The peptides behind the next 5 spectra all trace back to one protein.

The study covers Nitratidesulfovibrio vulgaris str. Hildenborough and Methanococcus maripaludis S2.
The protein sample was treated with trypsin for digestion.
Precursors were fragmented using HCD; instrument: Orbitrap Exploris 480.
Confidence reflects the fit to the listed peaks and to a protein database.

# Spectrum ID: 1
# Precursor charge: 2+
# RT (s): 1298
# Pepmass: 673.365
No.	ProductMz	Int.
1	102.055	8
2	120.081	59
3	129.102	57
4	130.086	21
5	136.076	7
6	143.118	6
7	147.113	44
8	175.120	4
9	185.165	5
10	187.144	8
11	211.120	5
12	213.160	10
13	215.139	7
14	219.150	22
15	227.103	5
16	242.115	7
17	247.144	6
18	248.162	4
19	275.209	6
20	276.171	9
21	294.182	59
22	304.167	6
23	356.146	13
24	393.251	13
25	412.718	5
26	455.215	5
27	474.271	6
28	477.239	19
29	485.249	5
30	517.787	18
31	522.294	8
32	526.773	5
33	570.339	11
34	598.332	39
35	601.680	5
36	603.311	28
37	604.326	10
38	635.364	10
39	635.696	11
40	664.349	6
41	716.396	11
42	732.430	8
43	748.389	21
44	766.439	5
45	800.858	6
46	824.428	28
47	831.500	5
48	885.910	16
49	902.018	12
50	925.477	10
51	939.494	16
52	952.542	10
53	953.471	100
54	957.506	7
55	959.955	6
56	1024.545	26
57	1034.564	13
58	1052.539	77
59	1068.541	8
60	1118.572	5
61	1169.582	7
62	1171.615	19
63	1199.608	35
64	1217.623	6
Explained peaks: y1 = 147.113, y2 = 294.182, y3 = 393.251, y4 = 522.294, y6 = 748.389, y9 = 1118.572, b4 = 485.249, b5 = 598.332, b7 = 824.428, b7++ = 412.718, b8 = 953.471, b8++ = 477.239, b9 = 1052.539, b9++ = 526.773, b10 = 1199.608, y1-H2O = 129.102, y1-NH3 = 130.086, y2-H2O = 276.171, b2-NH3 = 211.120, a5 = 570.339, a8 = 925.477, a9 = 1024.545, a10 = 1171.615, precursor-H2O++ = 664.349, int(VF-CO) = 219.150, int(PE) = 227.103, int(VF) = 247.144, int(PEE) = 356.146, int(PEEV) = 455.215, imm(E) = 102.055, imm(F) = 120.081
Interpretation: AREQLPEEVFK
P(correct): 99%

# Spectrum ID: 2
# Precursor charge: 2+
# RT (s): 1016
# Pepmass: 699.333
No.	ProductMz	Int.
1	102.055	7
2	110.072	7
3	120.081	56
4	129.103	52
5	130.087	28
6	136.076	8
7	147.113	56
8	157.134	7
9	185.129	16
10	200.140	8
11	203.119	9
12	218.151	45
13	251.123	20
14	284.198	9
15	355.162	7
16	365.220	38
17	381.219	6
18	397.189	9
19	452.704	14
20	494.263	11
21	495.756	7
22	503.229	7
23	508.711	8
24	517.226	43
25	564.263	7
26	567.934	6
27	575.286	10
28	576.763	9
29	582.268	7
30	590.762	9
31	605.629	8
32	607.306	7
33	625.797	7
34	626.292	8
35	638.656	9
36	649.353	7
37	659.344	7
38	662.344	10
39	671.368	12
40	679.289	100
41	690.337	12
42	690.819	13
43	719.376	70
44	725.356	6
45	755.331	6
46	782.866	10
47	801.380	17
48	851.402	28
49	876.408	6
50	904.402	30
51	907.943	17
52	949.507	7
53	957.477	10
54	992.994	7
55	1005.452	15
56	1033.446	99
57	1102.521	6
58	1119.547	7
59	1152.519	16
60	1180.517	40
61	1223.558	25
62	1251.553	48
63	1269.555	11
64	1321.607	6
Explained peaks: y1 = 147.113, y2 = 218.151, y3 = 365.220, y4 = 494.263, y6 = 719.376, y8++ = 495.756, y9 = 1119.547, y10++ = 625.797, b4 = 564.263, b5 = 679.289, b7 = 904.402, b7++ = 452.704, b8 = 1033.446, b8++ = 517.226, b9 = 1180.517, b9++ = 590.762, b10 = 1251.553, y1-H2O = 129.103, y1-NH3 = 130.087, y2-H2O = 200.140, y9-NH3 = 1102.521, b8-NH3++ = 508.711, a2 = 251.123, a7 = 876.408, a8 = 1005.452, a9 = 1152.519, a10 = 1223.558, precursor-NH3++ = 690.819, int(PQE) = 355.162, imm(E) = 102.055, imm(F) = 120.081
Interpretation: FMERDPQEFAK
P(correct): 99%

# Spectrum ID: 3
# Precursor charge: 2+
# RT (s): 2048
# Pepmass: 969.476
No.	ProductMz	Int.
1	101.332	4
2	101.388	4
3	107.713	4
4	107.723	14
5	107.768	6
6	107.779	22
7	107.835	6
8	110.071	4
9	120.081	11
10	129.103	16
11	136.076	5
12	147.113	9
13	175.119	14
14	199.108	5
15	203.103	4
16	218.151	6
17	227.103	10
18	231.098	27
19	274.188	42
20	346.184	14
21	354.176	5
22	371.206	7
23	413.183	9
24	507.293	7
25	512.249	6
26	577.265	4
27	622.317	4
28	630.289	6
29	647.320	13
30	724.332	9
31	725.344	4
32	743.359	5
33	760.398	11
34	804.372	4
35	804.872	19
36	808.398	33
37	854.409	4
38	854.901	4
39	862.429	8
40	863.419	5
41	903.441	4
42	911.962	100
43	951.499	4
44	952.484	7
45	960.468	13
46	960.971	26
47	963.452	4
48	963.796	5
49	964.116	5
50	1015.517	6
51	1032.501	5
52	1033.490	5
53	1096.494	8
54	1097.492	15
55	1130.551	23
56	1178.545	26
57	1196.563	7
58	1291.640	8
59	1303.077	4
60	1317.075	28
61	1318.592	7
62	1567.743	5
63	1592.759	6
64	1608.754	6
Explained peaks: y1 = 175.119, y3 = 346.184, y7 = 808.398, y11 = 1178.545, y12 = 1291.640, y14 = 1567.743, y15++ = 862.429, y16++ = 911.962, b3 = 371.206, b5 = 647.320, b6 = 760.398, b9 = 1015.517, b10 = 1130.551, b14 = 1592.759, y16-NH3++ = 903.441, b3-NH3 = 354.176, b5-NH3 = 630.289, precursor-H2O++ = 960.468, precursor-NH3++ = 960.971, imm(F) = 120.081
Interpretation: DVRFEIPSADSFVEGNR
P(correct): 99%

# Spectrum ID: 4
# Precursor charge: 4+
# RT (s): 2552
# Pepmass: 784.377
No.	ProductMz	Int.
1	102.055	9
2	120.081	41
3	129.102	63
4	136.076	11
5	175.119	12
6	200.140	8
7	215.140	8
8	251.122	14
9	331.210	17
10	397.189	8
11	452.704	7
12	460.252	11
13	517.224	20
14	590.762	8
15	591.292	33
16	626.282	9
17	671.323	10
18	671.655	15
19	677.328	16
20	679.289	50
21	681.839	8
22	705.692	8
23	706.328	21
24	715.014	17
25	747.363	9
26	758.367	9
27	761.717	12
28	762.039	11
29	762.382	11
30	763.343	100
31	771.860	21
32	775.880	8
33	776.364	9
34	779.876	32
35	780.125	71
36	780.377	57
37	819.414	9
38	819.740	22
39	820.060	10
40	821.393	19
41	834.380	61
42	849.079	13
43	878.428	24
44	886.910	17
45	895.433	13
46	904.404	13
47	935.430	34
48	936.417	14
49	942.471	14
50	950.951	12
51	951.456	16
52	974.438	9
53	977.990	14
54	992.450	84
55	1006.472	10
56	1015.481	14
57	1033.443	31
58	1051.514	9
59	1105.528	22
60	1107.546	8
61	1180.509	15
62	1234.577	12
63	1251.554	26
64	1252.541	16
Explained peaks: y1 = 175.119, y3 = 331.210, y4 = 460.252, y5 = 591.292, y6 = 706.328, y7 = 763.343, y8 = 834.380, y9 = 935.430, y10 = 992.450, y11 = 1105.528, y12 = 1234.577, y13++ = 681.839, y14++ = 747.363, y16++ = 878.428, y17++ = 942.471, y18++ = 977.990, y19++ = 1051.514, y22+++ = 819.414, b5 = 679.289, b7 = 904.404, b7++ = 452.704, b8 = 1033.443, b8++ = 517.224, b9 = 1180.509, b9++ = 590.762, b10 = 1251.554, b10++ = 626.282, b12++ = 771.860, b13++ = 821.393, b14++ = 886.910, b15++ = 950.951, b16++ = 1015.481, b16+++ = 677.328, b17+++ = 715.014, y10-H2O = 974.438, y20-NH3++ = 1107.546, b16-H2O++ = 1006.472, a2 = 251.122, precursor-H2O++++ = 779.876, precursor-NH3++++ = 780.125, int(AK) = 200.140, imm(E) = 102.055, imm(F) = 120.081, imm(Y) = 136.076, precursor-NH3++++ isotope = 780.377, b15++ isotope = 951.456
Interpretation: FMERDPQEFAKYVMKELGTAGDMEGVR
P(correct): 99%

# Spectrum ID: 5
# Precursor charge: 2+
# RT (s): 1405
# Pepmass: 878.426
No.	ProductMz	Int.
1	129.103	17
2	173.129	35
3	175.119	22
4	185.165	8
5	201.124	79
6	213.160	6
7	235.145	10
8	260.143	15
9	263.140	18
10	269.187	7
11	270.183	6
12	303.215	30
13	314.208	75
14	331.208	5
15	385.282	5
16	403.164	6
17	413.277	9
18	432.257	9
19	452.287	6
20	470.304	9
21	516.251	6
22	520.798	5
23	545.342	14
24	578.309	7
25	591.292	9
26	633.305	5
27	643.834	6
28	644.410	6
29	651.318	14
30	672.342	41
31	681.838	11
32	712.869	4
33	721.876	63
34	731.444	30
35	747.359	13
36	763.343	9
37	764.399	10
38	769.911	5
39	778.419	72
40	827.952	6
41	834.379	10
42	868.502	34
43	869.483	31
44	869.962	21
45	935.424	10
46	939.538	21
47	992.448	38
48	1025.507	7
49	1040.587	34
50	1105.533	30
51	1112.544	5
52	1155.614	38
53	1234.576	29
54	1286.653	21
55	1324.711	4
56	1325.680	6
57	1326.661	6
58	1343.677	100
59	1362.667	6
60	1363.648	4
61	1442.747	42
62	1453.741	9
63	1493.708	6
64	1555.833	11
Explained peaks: y1 = 175.119, y3 = 331.208, y5 = 591.292, y7 = 763.343, y8 = 834.379, y9 = 935.424, y10 = 992.448, y11 = 1105.533, y12 = 1234.576, y13 = 1362.667, y13++ = 681.838, y14 = 1493.708, y14++ = 747.359, b2 = 263.140, b5 = 651.318, b6 = 764.399, b5-H2O = 633.305, a2 = 235.145
Interpretation: YVMKELGTAGDMEGVR
P(correct): 99%
Probably mixed in: TVIVGMDTAHSVLEKR, 2+, precursor 878.48. Ions: b2 = 201.124, y2 = 303.215, b3 = 314.208, b4 = 413.277, y3 = 432.257, y4 = 545.342, y5 = 644.410, y6 = 731.444, y7 = 868.502, y8 = 939.538, b10 = 1025.507, y9 = 1040.587, b11 = 1112.544, y10 = 1155.614, y11 = 1286.653, y12 = 1343.677, y13 = 1442.747, b14 = 1453.741, y14 = 1555.833

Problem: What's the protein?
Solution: Translation initiation factor 2 subunit beta (eif2b, Q6M0H3, Methanococcus maripaludis).

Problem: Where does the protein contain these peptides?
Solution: AREQLPEEVFK (14-24), DVRFEIPSADSFVEGNR (25-41), FMERDPQEFAK (53-63), FMERDPQEFAKYVMKELGTAGDMEGVR (53-79), YVMKELGTAGDMEGVR (64-79).

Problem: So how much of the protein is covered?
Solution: In residues: 55 of 138, or 40%.